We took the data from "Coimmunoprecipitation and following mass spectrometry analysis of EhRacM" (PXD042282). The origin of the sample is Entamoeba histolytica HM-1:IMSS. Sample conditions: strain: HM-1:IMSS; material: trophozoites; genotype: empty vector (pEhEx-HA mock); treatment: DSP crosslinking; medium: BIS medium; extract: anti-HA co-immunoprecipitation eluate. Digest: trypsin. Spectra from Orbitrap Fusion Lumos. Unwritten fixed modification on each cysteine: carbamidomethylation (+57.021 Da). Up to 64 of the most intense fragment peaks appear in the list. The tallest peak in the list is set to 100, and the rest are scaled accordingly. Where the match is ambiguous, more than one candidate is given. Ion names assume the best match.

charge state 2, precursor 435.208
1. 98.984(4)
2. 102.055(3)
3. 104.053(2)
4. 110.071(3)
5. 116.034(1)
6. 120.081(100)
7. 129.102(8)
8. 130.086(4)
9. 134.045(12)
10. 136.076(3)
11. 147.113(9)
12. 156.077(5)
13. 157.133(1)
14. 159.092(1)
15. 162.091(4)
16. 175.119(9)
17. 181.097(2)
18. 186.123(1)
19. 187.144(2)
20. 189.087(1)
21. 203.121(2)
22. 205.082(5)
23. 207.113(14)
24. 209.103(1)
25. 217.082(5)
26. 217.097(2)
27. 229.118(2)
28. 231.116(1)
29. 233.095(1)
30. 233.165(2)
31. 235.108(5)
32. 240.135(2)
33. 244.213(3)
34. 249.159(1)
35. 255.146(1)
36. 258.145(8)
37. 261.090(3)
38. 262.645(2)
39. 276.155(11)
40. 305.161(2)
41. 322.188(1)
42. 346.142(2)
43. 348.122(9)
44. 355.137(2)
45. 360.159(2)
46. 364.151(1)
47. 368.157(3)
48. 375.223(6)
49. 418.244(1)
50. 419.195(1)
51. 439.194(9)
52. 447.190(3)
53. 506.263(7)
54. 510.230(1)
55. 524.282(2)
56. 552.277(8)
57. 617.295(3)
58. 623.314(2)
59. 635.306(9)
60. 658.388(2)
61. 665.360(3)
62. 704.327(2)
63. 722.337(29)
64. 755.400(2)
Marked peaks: 120.081 [imm(F)] | 722.337 [y6] | 207.113 [a2] | 276.155 [y2] | 635.306 [y5] | 348.122 [internal SEM] | 147.113 [y1] | 258.145 [y2-H2O] | 129.102 [y1-H2O] | 506.263 [y4] | 375.223 [y3] | 217.082 [internal SE] | 235.108 [b2] | 130.086 [y1-NH3] | 447.190 [internal SEMV] | 261.090 [internal EM] | 617.295 [y5-H2O] | 102.055 [imm(E)] | 360.159 [internal EMV] | 104.053 [imm(M)] | 217.097 [b2-H2O] | 346.142 [b3-H2O] | 229.118 [internal VE] | 704.327 [y6-H2O] | 203.121 [internal MV-CO] | 231.116 [internal MV] | 364.151 [b3] | 189.087 [internal SE-CO] | 233.095 [internal EM-CO]
ID: FSEMVEK
Confidence: very high, 99%
Calculated monoisotopic mass: 868.4001 Da
Matched intensity: 71%
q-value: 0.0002
Residues whose order the peaks leave open: none